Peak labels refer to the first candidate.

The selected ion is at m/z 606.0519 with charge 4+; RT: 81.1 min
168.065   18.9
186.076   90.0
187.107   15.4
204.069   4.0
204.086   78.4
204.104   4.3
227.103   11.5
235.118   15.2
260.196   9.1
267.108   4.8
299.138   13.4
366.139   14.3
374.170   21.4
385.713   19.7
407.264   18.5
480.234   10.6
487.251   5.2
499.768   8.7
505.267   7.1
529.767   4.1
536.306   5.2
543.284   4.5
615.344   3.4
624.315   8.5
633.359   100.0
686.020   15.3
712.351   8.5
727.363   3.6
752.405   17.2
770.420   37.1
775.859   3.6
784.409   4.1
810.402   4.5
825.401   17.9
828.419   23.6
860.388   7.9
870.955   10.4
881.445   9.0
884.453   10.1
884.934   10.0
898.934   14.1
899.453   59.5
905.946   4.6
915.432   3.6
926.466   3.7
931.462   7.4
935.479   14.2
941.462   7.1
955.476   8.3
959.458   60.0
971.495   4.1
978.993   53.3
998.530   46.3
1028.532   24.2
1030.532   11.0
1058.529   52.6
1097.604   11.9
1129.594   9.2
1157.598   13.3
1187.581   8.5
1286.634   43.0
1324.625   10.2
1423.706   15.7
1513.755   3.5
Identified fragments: 260.196 y(2), 407.264 y(3), 536.306 y(4), 633.359 y(5), 770.420 y(6), 385.713 y(6)^2+, 899.453 y(7), 998.530 y(8), 499.768 y(8)^2+, 1097.604 y(9), 1513.755 y(13), 505.267 y(13)^3+, 870.955 y(15)^2+, 935.479 y(16)^2+, 978.993 y(17)^2+, 187.107 b(2), 543.284 b(5), 727.363 b(7), 828.419 b(8), 959.458 b(9), 480.234 b(9)^2+, 1058.529 b(10), 529.767 b(10)^2+, 1157.598 b(11), 1286.634 b(12), 1423.706 b(13), 712.351 b(13)^2+, 825.401 b(15)^2+, 898.934 b(16)^2+, 955.476 b(17)^2+, 615.344 y(5)-H2O, 752.405 y(6)-H2O, 881.445 y(7)-H2O, 926.466 y(16)-H2O^2+, 810.402 b(8)-H2O, 931.462 a(9), 1030.532 a(10), 1129.594 a(11), 168.065 HexNAc-2H2O, 186.076 HexNAc-H2O, 204.086 HexNAc, 366.139 HexHexNAc, 686.020 Y0^3+, 1028.532 Y0^2+, 227.103 internal PE, 235.118 internal HP, 267.108 internal EH, 374.170 internal PEF, 487.251 internal PEFL
Rank 1: VSEARPSTMVVEHPEFLK + O-linked sugar of composition HexNAc1Hex1 (+365.132 Da) (site open)
Match confidence: 0.90
Not ruled out: nothing close
Neutral mass: 2420.178 Da

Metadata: Digestion: trypsin. The peptides were measured on Q Exactive Plus.